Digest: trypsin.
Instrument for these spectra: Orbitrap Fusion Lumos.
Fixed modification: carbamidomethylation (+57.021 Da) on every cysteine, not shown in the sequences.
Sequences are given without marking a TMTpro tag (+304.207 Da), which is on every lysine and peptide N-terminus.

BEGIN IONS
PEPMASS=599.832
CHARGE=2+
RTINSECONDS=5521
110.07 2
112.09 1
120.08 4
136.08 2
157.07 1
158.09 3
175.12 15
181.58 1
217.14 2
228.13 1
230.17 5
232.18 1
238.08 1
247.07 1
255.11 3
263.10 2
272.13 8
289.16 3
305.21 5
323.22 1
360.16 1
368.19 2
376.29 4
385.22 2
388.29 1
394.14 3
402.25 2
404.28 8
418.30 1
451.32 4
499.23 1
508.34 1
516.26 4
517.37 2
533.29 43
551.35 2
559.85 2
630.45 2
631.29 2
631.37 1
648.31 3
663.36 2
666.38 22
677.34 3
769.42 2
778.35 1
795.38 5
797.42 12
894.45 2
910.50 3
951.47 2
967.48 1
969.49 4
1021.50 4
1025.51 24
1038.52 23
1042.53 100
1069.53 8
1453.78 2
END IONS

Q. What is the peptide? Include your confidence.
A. VFDMLNR, firm

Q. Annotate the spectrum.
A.
112.09	immonium R-NH3
120.08	immonium F
158.09	y1-NH3
175.12	y1
272.13	y2-NH3
289.16	y2
305.21	tag ion
360.16	int(DML)
376.29	a1
385.22	y3-NH3
394.14	int(FDM)
402.25	y3
404.28	b1
516.26	y4-NH3
533.29	y4
551.35	b2
631.29	y5-NH3
648.31	y5
666.38	b3
769.42	a4
778.35	y6-NH3
795.38	y6
797.42	b4
910.50	b5

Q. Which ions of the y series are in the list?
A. y1, y2, y3, y4, y5 and y6.

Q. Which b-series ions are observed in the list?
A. b1, b2, b3, b4 and b5.

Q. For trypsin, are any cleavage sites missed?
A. Missed cleavages: none.

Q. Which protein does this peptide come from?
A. Eukaryotic initiation factor 4A-I (Eif4a1, P60843), residues 162 to 168 (shared; other genes: 1).